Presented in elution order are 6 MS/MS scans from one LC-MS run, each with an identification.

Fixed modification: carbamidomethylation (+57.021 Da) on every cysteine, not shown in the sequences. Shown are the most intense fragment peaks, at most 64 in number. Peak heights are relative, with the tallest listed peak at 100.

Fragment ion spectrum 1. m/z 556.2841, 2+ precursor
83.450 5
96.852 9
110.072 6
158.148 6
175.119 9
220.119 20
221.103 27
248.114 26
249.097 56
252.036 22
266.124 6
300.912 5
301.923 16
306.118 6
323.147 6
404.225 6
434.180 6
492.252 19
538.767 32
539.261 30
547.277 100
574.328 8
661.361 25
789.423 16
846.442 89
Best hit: QHGQSGLTQR
Estimated confidence: confident
Close rivals: -
Precursor error: +0.6 ppm; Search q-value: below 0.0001; Organism: Pseudomonas aeruginosa
Annotation: y_1 at 175.119; y_3 at 404.225; y_5 at 574.328; y_6 at 661.361; y_7 at 789.423; y_8 at 846.442; y_9 2+ at 492.252; b_2 at 266.124; b_3 at 323.147; b_2-H2O at 248.114; b_2-NH3 at 249.097; b_3-NH3 at 306.118; b_4-NH3 at 434.180; precursor-H2O 2+ at 547.277; Imm-H at 110.072

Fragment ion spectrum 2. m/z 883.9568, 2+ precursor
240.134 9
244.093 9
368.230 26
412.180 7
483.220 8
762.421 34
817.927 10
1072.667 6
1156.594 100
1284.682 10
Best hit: DQPAAKPAETSKPAAER
Estimated confidence: probable
Close rivals: -
Precursor error: +1.8 ppm; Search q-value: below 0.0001; Organism: Pseudomonas aeruginosa
Annotation: y_11 at 1156.594; y_12 at 1284.682; y_15 2+ at 762.421; b_2 at 244.093; b_4 at 412.180; b_5 at 483.220; y_16-NH3 2+ at 817.927; internal-PAA at 240.134; internal-PAAK at 368.230

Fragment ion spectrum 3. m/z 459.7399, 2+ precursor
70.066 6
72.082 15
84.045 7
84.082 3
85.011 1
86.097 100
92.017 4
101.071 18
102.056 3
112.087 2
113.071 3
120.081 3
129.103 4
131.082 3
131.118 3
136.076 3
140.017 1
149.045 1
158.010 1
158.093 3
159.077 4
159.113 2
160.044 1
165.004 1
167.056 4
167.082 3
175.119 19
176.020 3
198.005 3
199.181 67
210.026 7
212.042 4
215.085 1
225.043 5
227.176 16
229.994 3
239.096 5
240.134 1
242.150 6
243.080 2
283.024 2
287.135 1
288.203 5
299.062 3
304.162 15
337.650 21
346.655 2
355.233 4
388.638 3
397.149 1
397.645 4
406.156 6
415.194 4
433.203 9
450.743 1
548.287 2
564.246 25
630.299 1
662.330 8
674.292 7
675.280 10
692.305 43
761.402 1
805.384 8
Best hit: LLQMEER
Estimated confidence: confident
Close rivals: -
Precursor error: +1.3 ppm; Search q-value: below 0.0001; Organism: Pseudomonas aeruginosa
Annotation: y_1 at 175.119; y_2 at 304.162; y_3 at 433.203; y_4 at 564.246; y_5 at 692.305; y_5 2+ at 346.655; y_6 at 805.384; b_2 at 227.176; b_3 at 355.233; y_1-NH3 at 158.093; y_2-NH3 at 287.135; y_3-H2O at 415.194; y_5-H2O at 674.292; y_5-NH3 at 675.280; y_5-H2O 2+ at 337.650; a_2 at 199.181; internal-LQ at 242.150; Imm-E-H2O at 84.045; Imm-L/I at 86.097; Imm-Q at 101.071; Imm-E at 102.056; Imm-R-NH3 at 112.087

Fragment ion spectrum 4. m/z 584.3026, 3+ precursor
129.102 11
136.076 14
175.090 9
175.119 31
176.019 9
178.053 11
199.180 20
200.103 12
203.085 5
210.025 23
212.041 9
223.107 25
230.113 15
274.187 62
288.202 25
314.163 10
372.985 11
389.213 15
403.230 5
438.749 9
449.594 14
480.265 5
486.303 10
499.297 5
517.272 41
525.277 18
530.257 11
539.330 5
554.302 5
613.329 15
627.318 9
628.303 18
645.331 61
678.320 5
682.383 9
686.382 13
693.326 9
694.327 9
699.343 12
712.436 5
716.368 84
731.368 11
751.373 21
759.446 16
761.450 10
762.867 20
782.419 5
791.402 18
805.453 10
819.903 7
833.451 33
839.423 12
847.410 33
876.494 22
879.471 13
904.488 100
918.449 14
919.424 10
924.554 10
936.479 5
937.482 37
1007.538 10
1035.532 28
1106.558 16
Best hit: LIDRTSFAMAQQDVR
Estimated confidence: confident
Close rivals: -
Precursor error: +1.6 ppm; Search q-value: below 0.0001; Organism: Pseudomonas aeruginosa
Annotation: y_1 at 175.119; y_2 at 274.187; y_3 at 389.213; y_4 at 517.272; y_5 at 645.331; y_6 at 716.368; y_7 at 847.410; y_8 at 918.449; y_13 2+ at 762.867; b_6 at 686.382; b_7 at 833.451; b_8 at 904.488; b_9 at 1035.532; b_10 at 1106.558; y_5-H2O at 627.318; y_5-NH3 at 628.303; y_5-H2O 2+ at 314.163; y_6-NH3 at 699.343; a_2 at 199.180; a_7 at 805.453; a_8 at 876.494; a_9 at 1007.538; internal-AM-CO at 175.090; internal-AQ at 200.103; internal-AM at 203.085

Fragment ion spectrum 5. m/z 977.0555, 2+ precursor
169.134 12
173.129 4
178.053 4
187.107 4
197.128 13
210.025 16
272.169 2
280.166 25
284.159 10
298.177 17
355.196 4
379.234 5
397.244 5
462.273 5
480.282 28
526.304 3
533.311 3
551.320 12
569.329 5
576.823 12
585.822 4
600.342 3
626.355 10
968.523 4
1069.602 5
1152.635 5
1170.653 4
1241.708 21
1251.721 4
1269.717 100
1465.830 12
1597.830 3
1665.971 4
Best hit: ITSAARPSVSVTVPVTVTAP
Estimated confidence: probable
Close rivals: -
Precursor error: +1.1 ppm; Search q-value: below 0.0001
Annotation: y_2 at 187.107; b_6 at 600.342; b_11 at 1069.602; b_12 at 1170.653; b_12 2+ at 585.822; b_13 at 1269.717; b_15 at 1465.830; b_17 at 1665.971; y_6-H2O at 569.329; b_2-H2O at 197.128; b_3-H2O at 284.159; b_4-H2O at 355.196; b_11-H2O 2+ at 526.304; b_12-H2O at 1152.635; b_12-H2O 2+ at 576.823; b_13-H2O at 1251.721; b_13-H2O 2+ at 626.355; precursor-NH3 2+ at 968.523; internal-TVP-H2O at 280.166; internal-TVP at 298.177; internal-VTVP at 397.244

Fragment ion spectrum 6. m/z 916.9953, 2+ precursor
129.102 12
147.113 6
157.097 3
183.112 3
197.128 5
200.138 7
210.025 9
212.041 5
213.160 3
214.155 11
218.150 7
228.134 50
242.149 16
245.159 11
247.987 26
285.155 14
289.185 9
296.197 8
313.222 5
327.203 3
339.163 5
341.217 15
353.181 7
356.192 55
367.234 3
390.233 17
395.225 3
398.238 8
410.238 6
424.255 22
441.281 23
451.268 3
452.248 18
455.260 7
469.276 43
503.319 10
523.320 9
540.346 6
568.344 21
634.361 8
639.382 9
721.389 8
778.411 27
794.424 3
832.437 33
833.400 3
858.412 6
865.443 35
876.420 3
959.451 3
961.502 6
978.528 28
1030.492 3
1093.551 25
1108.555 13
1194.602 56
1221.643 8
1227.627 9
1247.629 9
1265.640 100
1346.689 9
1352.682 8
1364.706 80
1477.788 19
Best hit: AGVQIVATDLSGSMLTAAK
Estimated confidence: confident
Close rivals: -
Precursor error: +2.6 ppm; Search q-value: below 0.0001; Organism: Pseudomonas aeruginosa
Annotation: y_1 at 147.113; y_2 at 218.150; y_3 at 289.185; y_4 at 390.233; y_5 at 503.319; y_6 at 634.361; y_7 at 721.389; y_8 at 778.411; y_9 at 865.443; y_10 at 978.528; y_11 at 1093.551; y_12 at 1194.602; y_13 at 1265.640; y_14 at 1364.706; y_15 at 1477.788; b_3 at 228.134; b_4 at 356.192; b_5 at 469.276; b_6 at 568.344; b_7 at 639.382; y_1-H2O at 129.102; y_10-NH3 at 961.502; y_13-H2O at 1247.629; y_14-H2O at 1346.689; y_16-H2O 2+ at 794.424; b_4-NH3 at 339.163; b_5-H2O at 451.268; b_5-NH3 at 452.248; a_3 at 200.138; a_5 at 441.281; a_6 at 540.346; internal-GV at 157.097; internal-IV at 213.160; internal-QI-CO at 214.155; internal-QI at 242.149; internal-GVQ at 285.155; internal-VQI at 341.217; internal-GVQI at 398.238
Looks chimeric with: GIPTLMLFKDGNVEATK/2 at m/z 917.50, with y_8 at 833.400; y_10 at 1108.555; y_11 at 1221.643; y_12 at 1352.682

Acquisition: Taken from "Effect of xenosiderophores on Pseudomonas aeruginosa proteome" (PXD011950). Material from Pseudomonas aeruginosa PAO1 was analysed. Sample conditions: strain: PAO1; material: cell lysate; medium: iron-starvation medium. Protease for the digest: trypsin. Instrument = Q Exactive.